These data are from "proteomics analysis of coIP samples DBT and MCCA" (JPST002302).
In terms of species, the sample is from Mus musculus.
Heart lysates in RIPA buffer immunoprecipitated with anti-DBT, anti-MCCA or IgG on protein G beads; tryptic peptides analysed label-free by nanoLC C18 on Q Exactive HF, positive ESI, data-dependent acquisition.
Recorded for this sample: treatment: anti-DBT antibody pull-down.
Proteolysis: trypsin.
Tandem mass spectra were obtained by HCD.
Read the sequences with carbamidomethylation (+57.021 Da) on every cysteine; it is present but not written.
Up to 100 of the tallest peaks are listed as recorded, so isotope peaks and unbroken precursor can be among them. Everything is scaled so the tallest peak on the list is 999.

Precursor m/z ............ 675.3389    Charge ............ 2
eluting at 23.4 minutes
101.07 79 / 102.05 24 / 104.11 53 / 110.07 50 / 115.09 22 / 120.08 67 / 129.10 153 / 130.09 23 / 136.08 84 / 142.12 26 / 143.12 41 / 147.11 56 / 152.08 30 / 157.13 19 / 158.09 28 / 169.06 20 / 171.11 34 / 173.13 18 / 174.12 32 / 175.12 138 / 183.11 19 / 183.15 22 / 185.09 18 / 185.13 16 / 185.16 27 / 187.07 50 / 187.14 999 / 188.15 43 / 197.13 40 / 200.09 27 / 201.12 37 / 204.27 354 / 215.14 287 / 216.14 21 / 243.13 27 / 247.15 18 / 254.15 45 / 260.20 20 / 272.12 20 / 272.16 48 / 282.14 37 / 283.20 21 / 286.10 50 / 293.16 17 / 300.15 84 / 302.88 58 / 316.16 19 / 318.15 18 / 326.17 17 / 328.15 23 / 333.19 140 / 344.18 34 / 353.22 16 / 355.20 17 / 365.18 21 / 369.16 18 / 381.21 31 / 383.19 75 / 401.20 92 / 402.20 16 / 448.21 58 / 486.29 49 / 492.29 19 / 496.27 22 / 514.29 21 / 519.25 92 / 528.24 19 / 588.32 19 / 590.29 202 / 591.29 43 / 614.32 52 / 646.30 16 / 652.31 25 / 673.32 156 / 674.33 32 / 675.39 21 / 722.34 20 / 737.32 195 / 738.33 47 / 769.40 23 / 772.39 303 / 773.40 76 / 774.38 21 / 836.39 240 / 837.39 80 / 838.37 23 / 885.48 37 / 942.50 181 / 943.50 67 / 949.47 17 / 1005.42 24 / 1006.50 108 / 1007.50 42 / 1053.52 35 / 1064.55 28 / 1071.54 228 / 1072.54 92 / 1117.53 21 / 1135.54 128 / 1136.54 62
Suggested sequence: TIEGIVM[Oxidation]AADSAR, 99%
Modifications: oxidation on M7; Theoretical neutral mass: 1348.6657 Da; Matched intensity: 71%; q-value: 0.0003; Protein: Sarcalumenin (Srl, Q7TQ48); Residues: 144-156
Peak identities: {"175.12": "y1", "333.19": "y3", "448.21": "y4", "519.25": "y5", "590.29": "y6", "737.32": "y7", "369.16": "y7 2+", "836.39": "y8", "949.47": "y9", "1006.50": "y10", "1135.54": "y11", "215.14": "b2", "344.18": "b3", "401.20": "b4", "514.29": "b5", "158.09": "y1-NH3", "316.16": "y3-NH3", "673.32": "y7-CH4SO", "772.39": "y8-CH4SO", "885.48": "y9-CH4SO", "942.50": "y10-CH4SO", "1071.54": "y11-CH4SO", "1117.53": "y11-H2O", "197.13": "b2-H2O", "326.17": "b3-H2O", "383.19": "b4-H2O", "496.27": "b5-H2O", "187.14": "a2", "486.29": "a5", "143.12": "internal GI-CO", "169.06": "internal EG-H2O", "171.11": "internal GI", "187.07": "internal EG", "243.13": "internal IE", "282.14": "internal IEG-H2O", "300.15": "internal IEG", "318.15": "internal VM[Oxidation]A", "102.05": "immonium E", "188.15": "a2 M+1", "216.14": "b2 M+1", "402.20": "b4 M+1", "591.29": "y6 M+1", "674.33": "y7-CH4SO M+1", "738.33": "y7 M+1", "773.40": "y8-CH4SO M+1", "837.39": "y8 M+1", "943.50": "y10-CH4SO M+1", "1007.50": "y10 M+1", "1072.54": "y11-CH4SO M+1", "1136.54": "y11 M+1"}